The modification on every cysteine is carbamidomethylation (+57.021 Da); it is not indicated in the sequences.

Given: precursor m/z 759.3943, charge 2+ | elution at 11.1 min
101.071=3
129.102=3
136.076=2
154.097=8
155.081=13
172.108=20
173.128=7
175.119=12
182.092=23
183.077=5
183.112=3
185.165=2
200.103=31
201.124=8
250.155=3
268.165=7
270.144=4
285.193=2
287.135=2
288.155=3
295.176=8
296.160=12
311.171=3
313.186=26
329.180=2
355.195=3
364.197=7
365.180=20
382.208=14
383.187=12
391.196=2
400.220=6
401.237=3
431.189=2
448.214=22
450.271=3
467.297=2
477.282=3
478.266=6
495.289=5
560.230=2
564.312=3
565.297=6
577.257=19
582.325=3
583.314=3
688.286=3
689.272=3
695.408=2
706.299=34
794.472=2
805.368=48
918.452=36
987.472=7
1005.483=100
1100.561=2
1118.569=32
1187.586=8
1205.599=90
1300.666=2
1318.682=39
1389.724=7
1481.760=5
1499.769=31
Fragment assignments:
  101.071 a1+
  172.108 a2+
  173.128 internal IS-CO
  175.119 y1+
  182.092 b2-H2O+
  183.077 b2-NH3+
  183.112 internal IS-H2O
  200.103 b2+
  201.124 internal IS
  270.144 internal SLS-H2O
  285.193 a3+
  287.135 y2-NH3+
  288.155 internal SLS
  295.176 b3-H2O+
  296.160 b3-NH3+
  313.186 b3+
  382.208 b4-H2O+
  391.196 y3+
  400.220 b4+
  401.237 internal ISLS
  431.189 y4-NH3+
  448.214 y4+
  495.289 b5-H2O+
  560.230 y5-NH3+
  577.257 y5+
  582.325 b6-H2O+
  688.286 y6-H2O+
  689.272 y6-NH3+
  695.408 b7-H2O+
  706.299 y6+
  794.472 b8-H2O+
  805.368 y7+
  918.452 y8+
  987.472 y9-H2O+
  1005.483 y9+
  1100.561 y10-H2O+
  1118.569 y10+
  1187.586 y11-H2O+
  1205.599 y11+
  1300.666 y12-H2O+
  1318.682 y12+
  1389.724 y13+
Best hit: QAISLSLVEEGSER - very strong
Modified residues: none; Chemical formula: C63H108N18O25; Theoretical neutral mass: 1516.7733 Da; Share of listed intensity explained: 82%; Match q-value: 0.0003; Stretches of unproven order: S12-E13

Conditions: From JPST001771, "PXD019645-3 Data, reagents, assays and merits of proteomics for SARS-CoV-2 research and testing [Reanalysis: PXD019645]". Experimental condition: material: cells. Digestion was done with trypsin. The instrument in this experiment was Orbitrap Fusion Lumos.